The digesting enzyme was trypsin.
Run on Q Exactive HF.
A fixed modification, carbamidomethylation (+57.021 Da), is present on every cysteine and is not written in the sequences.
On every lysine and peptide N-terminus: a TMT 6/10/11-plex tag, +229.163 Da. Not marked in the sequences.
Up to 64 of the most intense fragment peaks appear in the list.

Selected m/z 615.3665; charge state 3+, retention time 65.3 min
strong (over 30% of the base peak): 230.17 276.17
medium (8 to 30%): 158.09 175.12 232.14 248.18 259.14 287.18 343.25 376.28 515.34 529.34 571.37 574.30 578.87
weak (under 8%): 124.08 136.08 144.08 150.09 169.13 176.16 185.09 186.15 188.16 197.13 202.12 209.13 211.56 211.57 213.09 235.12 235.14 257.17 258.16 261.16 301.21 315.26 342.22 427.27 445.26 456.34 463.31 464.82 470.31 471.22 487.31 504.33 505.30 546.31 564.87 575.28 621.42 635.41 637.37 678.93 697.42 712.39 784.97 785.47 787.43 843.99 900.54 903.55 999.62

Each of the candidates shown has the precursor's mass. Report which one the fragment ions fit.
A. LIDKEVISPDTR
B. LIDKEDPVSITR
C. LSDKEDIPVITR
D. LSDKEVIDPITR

It's A: LIDKEVISPDTR.

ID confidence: 0.99
Explained peaks: 276.17 y2, 230.17 tag ion, 529.34 b5^2, 175.12 y1, 571.37 b3, 343.25 b1, 578.87 b6^2, 158.09 y1-17, 259.14 y2-17, 315.26 a1, 487.31 KE internal, 635.41 b7^2, 456.34 b2, 213.09 PD internal, 785.47 b10^2 13C, 258.16 y2-18, 464.82 b4^2, 185.09 SP internal, 784.97 b10^2, 637.37 y9^2, 787.43 y7, 471.22 y4-17, 575.28 y5, 678.93 b8^2